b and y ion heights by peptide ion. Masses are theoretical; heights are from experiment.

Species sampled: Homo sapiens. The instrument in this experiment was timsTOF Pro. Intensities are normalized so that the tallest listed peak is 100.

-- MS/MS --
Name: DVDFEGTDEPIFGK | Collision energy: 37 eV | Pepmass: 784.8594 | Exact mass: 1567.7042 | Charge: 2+
# mz,height %,label
330.130,42,b3+
351.203,33,y3+
477.198,62,b4+
561.340,100,y5+
606.241,64,b5+
663.262,53,b6+
690.382,40,y6+
764.310,41,b7+
805.409,59,y7+
879.337,28,b8+
906.457,56,y8+
963.478,38,y9+
1008.379,5,b9+
1092.521,33,y10+
1218.516,20,b11+
1239.589,4,y11+
1354.616,16,y12+

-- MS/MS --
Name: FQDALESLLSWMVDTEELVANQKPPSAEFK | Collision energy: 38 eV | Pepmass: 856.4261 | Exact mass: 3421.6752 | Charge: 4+
# mz,height %,label
276.134,8,b2+
391.161,43,b3+
573.301,95,y10++
575.282,25,b5+
581.293,48,y5+
658.354,62,y12++
678.346,47,y6+
775.398,65,y7+
779.417,73,y14++
791.357,61,b7+
903.493,63,y8+
951.976,44,y17++
1001.510,44,y18++
1067.030,65,y19++
1104.557,28,b10+
1203.586,71,y21++
1216.632,42,y11+
1260.128,85,y22++
1315.700,100,y12+
1428.785,45,y13+

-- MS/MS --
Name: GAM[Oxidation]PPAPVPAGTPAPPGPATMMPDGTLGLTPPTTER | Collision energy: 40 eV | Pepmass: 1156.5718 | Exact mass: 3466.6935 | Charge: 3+
# mz,height %,label
541.244,71,b6+
700.362,79,y6+
727.878,80,y14++
737.365,100,b8+
801.410,28,y7+
1185.647,65,y11+
1203.096,78,y24++

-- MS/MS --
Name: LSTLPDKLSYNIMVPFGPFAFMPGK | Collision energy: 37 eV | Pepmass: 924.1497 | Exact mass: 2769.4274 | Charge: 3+
# mz,height %,label
201.123,50,b2+
301.187,46,y3+
415.255,39,b4+
579.296,34,y5+
598.302,47,y11++
616.830,65,b11++
647.836,48,y12++
673.372,100,b12++
738.892,51,b13++
755.430,35,b7+
788.426,49,b14++
868.514,41,b8+
894.454,37,y8+
951.476,55,y9+
1118.609,35,b10+
1130.071,54,y20++
1195.597,13,y11+
1232.652,52,b11+
1294.665,25,y12+
1345.736,13,b12+
1425.706,21,y13+
1476.777,56,b13+
1575.845,6,b14+

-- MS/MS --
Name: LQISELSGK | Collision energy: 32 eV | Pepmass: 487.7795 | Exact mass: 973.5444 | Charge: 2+
# mz,height %,label
204.134,44,y2+
242.150,100,b2+
291.166,61,y3+
404.250,73,y4+
533.293,86,y5+
620.325,67,y6+
733.409,50,y7+
861.468,37,y8+

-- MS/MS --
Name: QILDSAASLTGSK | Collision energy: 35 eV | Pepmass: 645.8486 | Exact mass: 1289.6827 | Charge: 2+
# mz,height %,label
392.214,66,y4+
505.298,59,y5+
592.330,42,y6+
663.367,37,y7+
734.404,100,y8+
821.436,60,y9+
936.463,64,y10+
1049.547,54,y11+

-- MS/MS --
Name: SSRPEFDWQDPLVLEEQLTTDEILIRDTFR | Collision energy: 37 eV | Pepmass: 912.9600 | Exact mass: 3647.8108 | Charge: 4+
# mz,height %,label
331.172,36,b3+
423.235,25,y3+
428.225,31,b4+
503.225,44,b8++
557.268,42,b5+
567.254,43,b9++
581.833,9,y9++
624.768,90,b10++
639.346,50,y10++
673.294,100,b11++
689.870,52,y11++
704.336,35,b6+
729.836,56,b12++
740.394,40,y12++
779.370,46,b13++
796.936,45,y13++
819.363,40,b7+
860.965,12,y14++
925.486,25,y15++
990.008,70,y16++
1005.442,43,b8+
1046.550,43,y17++
1096.084,25,y18++
1133.501,11,b9+
1152.626,20,y19++
1162.658,26,y9+
1201.152,32,y20++
1248.528,20,b10+
1258.666,10,y21++

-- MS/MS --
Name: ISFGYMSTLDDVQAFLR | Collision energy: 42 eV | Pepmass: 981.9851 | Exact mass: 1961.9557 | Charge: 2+
# mz,height %,label
435.271,53,y3+
506.309,19,y4+
568.277,100,b5+
634.367,71,y5+
699.317,86,b6+
733.436,71,y6+
786.349,45,b7+
848.462,69,y7+
963.489,46,y8+
1000.481,9,b9+
1076.573,50,y9+
1177.621,22,y10+
1264.653,46,y11+
1395.694,42,y12+
1615.778,58,y14+

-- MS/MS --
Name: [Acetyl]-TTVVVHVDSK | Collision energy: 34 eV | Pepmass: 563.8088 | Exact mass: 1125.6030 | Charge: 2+
# mz,height %,label
234.145,47,y2+
245.113,81,b2+
344.182,58,b3+
349.172,37,y3+
443.250,28,b4+
448.240,40,y4+
585.299,55,y5+
679.377,21,b6+
684.367,52,y6+
783.436,100,y7+
882.504,32,y8+
893.473,19,b8+
980.505,16,b9+
983.552,22,y9+

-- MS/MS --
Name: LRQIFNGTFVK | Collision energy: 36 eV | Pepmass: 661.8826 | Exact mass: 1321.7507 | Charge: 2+
# mz,height %,label
246.181,44,y2+
494.297,95,y4+
511.335,100,b4+
551.319,60,y5+
658.404,57,b5+
772.446,60,b6+
812.430,62,y7+
829.468,70,b7+
930.516,8,b8+
1077.584,79,b9+

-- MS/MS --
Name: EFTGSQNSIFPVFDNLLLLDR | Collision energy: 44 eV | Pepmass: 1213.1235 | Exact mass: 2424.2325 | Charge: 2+
# mz,height %,label
290.146,100,y2+
403.230,81,y3+
435.187,46,b4+
516.314,31,y4+
650.278,64,b6+
764.321,27,b7+
851.353,48,b8+
964.437,45,b9+
971.552,42,y8+
1111.505,27,b10+
1118.620,36,y9+
1314.742,67,y11+
1461.810,57,y12+

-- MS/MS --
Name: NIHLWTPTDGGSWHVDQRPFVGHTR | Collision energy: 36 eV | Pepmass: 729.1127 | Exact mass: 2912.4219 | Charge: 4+
# mz,height %,label
365.193,44,b3+
478.277,37,b4+
549.302,72,y9++
596.791,80,b11++
606.815,24,y10++
656.349,80,y11++
664.357,30,b5+
716.384,43,y6+
724.879,100,y12++
765.404,31,b6+
908.924,40,b16++
918.456,27,y16++
975.970,37,y17++
1026.493,27,y18++
1075.020,49,y19++
1125.544,49,y20++
1218.583,29,y21++

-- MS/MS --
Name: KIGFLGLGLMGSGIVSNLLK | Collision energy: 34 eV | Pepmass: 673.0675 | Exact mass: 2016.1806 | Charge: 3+
# mz,height %,label
574.356,50,y5+
673.424,55,y6+
701.410,45,y14++
729.466,34,b7+
765.939,12,b16++
786.487,51,b8+
786.508,44,y7+
843.530,45,y8+
899.571,100,b9+
930.562,28,y9+
987.583,39,y10+
1087.633,35,b11+
1118.624,9,y11+